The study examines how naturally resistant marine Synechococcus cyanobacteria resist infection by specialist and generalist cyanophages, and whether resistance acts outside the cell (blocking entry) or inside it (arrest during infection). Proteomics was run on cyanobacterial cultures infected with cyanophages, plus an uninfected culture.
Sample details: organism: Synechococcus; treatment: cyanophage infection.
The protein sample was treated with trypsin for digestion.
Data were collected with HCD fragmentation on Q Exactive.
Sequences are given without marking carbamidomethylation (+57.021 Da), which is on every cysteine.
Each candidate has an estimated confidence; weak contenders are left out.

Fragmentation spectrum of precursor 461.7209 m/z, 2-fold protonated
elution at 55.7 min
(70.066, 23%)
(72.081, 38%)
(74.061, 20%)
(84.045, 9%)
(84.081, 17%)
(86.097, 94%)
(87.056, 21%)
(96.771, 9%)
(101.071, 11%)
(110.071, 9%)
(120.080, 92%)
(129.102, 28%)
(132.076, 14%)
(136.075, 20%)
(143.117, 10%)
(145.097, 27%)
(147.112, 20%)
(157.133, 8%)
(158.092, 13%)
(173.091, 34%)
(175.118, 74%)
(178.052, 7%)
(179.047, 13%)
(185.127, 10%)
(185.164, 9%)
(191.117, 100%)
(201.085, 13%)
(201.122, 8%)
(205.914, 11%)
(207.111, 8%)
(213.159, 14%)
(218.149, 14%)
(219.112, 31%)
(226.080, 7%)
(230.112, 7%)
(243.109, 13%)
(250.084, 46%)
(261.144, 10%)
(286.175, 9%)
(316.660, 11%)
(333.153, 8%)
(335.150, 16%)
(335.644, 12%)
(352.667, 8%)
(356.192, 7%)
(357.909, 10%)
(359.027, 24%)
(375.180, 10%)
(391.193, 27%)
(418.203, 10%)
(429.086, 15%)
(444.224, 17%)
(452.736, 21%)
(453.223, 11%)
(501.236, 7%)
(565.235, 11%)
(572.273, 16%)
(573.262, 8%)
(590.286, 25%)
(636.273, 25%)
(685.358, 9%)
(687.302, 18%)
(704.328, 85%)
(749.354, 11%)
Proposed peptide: AFNQASER
Conf.: 90%
Also possible: none found
PTMs: none; Error: -3.5 ppm; Intensity explained: 41%; Cleavages seen: 4 of 7; Residues whose order the peaks leave open: A1-F2, Q4-A5, S6-E7
Fragment assignments: a2 191.117 | immonium F 120.080 | y6 704.328 | y1 175.118 | b2 219.112 | y3 391.193 | y5 590.286 | immonium N 87.056 | y6-NH3 687.302 | y5-H2O 572.273 | y1-NH3 158.092 | immonium Q 101.071 | immonium E-H2O 84.045 | y5-NH3 573.262 | y6(2+) 352.667 | b3 333.153